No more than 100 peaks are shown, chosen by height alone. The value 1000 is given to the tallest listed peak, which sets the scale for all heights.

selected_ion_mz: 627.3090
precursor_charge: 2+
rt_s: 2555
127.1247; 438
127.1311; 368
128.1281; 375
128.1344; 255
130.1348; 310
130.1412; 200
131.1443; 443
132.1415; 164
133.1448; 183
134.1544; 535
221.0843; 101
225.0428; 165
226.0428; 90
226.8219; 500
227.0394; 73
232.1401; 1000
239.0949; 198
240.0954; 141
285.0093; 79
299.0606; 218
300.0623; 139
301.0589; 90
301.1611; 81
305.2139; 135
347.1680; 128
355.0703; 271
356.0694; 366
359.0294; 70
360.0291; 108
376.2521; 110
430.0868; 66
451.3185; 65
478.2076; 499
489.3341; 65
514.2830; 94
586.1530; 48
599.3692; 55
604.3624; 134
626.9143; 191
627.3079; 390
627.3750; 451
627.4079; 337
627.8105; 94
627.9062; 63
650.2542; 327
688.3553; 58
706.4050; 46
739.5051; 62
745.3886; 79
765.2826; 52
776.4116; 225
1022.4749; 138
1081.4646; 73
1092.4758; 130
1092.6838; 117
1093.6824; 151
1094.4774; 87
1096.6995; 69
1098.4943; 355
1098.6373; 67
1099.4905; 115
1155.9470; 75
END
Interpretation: (+304.21)-ALDGDMN(+0.98)GR
Assignment confidence: 99%
Runners-up: none
Mods: a TMTpro tag on the N-terminus and deamidation on N7; Formula: C44[13C]7H85N13[15N]2O19S; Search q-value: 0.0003
Annotation: y2 (232.1401) | y3 (347.1680) | y4 (478.2076) | y6 (650.2542) | y7 (765.2826) | b1 (376.2521) | b2 (489.3341) | b3 (604.3624) | b5 (776.4116) | b7 (1022.4749) | prec 2+ (627.3079) | tag ion (305.2139) | reporter ion (127.1247) | reporter ion (127.1311) | reporter ion (128.1281) | reporter ion (128.1344) | reporter ion (130.1348) | reporter ion (130.1412) | reporter ion (131.1443) | reporter ion (132.1415) | reporter ion (133.1448) | reporter ion (134.1544) | prec 2+ 13C (627.8105)

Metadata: Enzyme used for proteolysis: trypsin. What were the spectra measured on? Orbitrap Fusion Lumos.